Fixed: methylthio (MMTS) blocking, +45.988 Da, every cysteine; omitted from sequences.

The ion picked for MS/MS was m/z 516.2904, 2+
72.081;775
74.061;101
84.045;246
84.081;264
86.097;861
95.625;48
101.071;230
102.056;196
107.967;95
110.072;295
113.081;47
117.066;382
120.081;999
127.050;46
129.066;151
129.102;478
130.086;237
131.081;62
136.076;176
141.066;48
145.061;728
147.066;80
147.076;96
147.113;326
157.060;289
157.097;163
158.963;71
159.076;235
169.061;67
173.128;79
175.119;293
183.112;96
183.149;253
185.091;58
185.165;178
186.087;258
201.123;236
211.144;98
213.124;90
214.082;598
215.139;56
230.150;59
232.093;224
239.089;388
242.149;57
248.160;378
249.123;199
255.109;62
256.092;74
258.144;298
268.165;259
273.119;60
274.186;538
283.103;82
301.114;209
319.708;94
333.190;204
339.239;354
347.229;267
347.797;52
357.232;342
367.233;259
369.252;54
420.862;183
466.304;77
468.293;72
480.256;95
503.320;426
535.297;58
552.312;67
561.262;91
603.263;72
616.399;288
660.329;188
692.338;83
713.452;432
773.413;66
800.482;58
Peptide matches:
1) SGSSPLGVVTK - 0.99
PTMs: none
Monoisotopic mass: 1030.5659 Da
Precursor error: +0.4 ppm
Share of listed intensity explained: 48%
Protein match: Zinc finger protein 516 (ZNF516, Q92618)
Protein's organism: Homo sapiens
Interpreted peaks:
y1	147.11
y2	248.16
y3	347.23
y5	503.32
y6	616.40
y7	713.45
y7++	357.23
y8	800.48
b2	145.06
b3	232.09
y1-H2O	129.10
y1-NH3	130.09
y2-H2O	230.15
b2-H2O	127.05
b3-H2O	214.08
b4-H2O	301.11
a2	117.07
internal PLG	268.17
internal PLGV	367.23
internal LGVV	369.25
internal PLGVV	466.30
V immonium	72.08
T immonium	74.06
K-NH3 immonium	84.08
L/I immonium	86.10

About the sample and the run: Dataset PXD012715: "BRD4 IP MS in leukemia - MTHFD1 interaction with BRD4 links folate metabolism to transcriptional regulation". The analysed material came from Homo sapiens. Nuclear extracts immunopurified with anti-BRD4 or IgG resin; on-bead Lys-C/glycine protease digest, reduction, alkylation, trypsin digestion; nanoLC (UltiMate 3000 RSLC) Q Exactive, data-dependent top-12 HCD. The sample: strain: MV4-11; material: nuclear extract of leukemia cells; treatment: anti-BRD4 pull-down; extract: BRD4 immunopurification, on-bead digest. Protease used: trypsin. MS/MS on Q Exactive, fragmentation by HCD.